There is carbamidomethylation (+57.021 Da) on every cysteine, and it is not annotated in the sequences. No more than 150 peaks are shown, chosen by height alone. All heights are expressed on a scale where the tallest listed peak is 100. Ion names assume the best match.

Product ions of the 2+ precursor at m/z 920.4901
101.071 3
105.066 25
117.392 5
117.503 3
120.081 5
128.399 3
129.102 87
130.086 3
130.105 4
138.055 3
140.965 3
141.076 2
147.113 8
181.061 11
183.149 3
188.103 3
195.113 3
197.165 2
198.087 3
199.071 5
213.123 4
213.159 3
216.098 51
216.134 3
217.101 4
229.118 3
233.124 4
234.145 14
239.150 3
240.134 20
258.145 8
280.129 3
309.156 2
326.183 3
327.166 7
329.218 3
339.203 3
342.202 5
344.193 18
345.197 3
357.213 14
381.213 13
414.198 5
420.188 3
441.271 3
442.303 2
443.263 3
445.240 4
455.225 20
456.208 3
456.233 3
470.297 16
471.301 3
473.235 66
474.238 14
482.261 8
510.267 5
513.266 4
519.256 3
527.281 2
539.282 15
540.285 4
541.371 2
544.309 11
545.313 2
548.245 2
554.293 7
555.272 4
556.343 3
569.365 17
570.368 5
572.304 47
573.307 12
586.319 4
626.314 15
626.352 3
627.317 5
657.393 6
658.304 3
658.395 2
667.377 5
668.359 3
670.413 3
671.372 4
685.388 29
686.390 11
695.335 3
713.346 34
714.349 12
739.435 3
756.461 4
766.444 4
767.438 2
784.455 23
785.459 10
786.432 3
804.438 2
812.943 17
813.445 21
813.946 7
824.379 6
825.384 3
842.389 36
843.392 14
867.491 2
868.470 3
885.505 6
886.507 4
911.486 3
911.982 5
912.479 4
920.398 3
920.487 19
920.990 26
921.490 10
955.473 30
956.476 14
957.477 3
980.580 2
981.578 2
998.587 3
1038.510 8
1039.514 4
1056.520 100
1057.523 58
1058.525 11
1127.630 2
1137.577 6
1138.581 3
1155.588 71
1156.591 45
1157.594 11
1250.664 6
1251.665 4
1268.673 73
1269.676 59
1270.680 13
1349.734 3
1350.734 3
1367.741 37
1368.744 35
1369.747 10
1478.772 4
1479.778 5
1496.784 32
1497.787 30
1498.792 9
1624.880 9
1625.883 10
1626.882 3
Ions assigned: 101.071 imm Q, 120.081 imm F, 129.102 y1-H2O, 130.086 y1-NH3, 130.105 y1-H2O 13C, 147.113 y1, 188.103 a2, 198.087 b2-H2O, 199.071 b2-NH3, 213.159 internal-VL, 216.098 b2, 216.134 y2-H2O, 217.101 b2 13C, 229.118 internal-EV, 234.145 y2, 240.134 internal-KE-H2O, 258.145 internal-KE, 326.183 b3-H2O, 327.166 b3-NH3, 339.203 internal-KEV-H2O, 342.202 internal-EVL, 344.193 b3, 345.197 b3 13C, 357.213 internal-KEV, 381.213 y3, 441.271 internal-EVLV, 445.240 a4, 455.225 b4-H2O, 456.208 b4-NH3, 456.233 b4-H2O 13C, 470.297 internal-KEVL, 471.301 internal-KEVL 13C, 473.235 b4, 474.238 b4 13C, 482.261 y4, 539.282 y5, 540.285 y5 13C, 544.309 a5, 545.313 a5 13C, 554.293 b5-H2O, 555.272 b5-NH3, 572.304 b5, 573.307 b5 13C, 626.314 y6, 627.317 y6 13C, 657.393 a6, 658.395 a6 13C, 667.377 b6-H2O, 668.359 b6-NH3, 685.388 b6, 686.390 b6 13C, 695.335 y7-H2O, 713.346 y7, 714.349 y7 13C, 756.461 a7, 766.444 b7-H2O, 784.455 b7, 785.459 b7 13C, 804.438 y15-NH3++, 812.943 y15++, 813.445 y15++ 13C, 813.946 y15++ 13C2, 824.379 y8-H2O, 825.384 y8-H2O 13C, 842.389 y8, 843.392 y8 13C, 867.491 b8-H2O, 868.470 b8-NH3, 885.505 b8, 886.507 b8 13C, 911.486 parent-H2O++, 911.982 parent-NH3++, 912.479 parent-NH3++ 13C, 920.487 parent++, 920.990 parent++ 13C, 921.490 parent++ 13C2, 955.473 y9, 956.476 y9 13C, 957.477 y9 13C2, 980.580 b9-H2O, 981.578 b9-H2O 13C, 998.587 b9, 1038.510 y10-H2O, 1039.514 y10-H2O 13C, 1056.520 y10, 1057.523 y10 13C, 1058.525 y10 13C2, 1127.630 b10, 1137.577 y11-H2O, 1138.581 y11-H2O 13C, 1155.588 y11, 1156.591 y11 13C, 1157.594 y11 13C2, 1250.664 y12-H2O, 1251.665 y12-H2O 13C, 1268.673 y12, 1269.676 y12 13C, 1270.680 y12 13C2, 1349.734 y13-H2O, 1350.734 y13-H2O 13C, 1367.741 y13, 1368.744 y13 13C, 1369.747 y13 13C2, 1478.772 y14-H2O, 1479.778 y14-H2O 13C, 1496.784 y14, 1497.787 y14 13C, 1498.792 y14 13C2, 1624.880 y15, 1625.883 y15 13C, 1626.882 y15 13C2
Rank 1: SQKEVLVTIESSGTFSK (99%)
Modified residues: none
Elemental formula: C80H134N20O29
Theoretical neutral mass: 1838.9626 Da
Precursor mass error: +1.7 ppm
Bonds covered: 15 of 16
Source protein: Pregnancy zone protein (Pzp, Q61838)
Neutral mass: 1838.966 Da
Residues the ladder does not order: S1-Q2

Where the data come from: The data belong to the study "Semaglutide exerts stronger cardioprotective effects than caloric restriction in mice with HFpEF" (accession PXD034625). The biological material was derived from Mus musculus. Proteins from plasma digested with trypsin, peptides fractionated offline (Dionex Ultimate 3000), separated by Easy-nLC 1200 and measured on Orbitrap Exploris 480 or Q Exactive HF; DDA library runs, DIA for samples. Sample conditions: material: blood plasma. Digest: trypsin. Peptide fragmentation: HCD.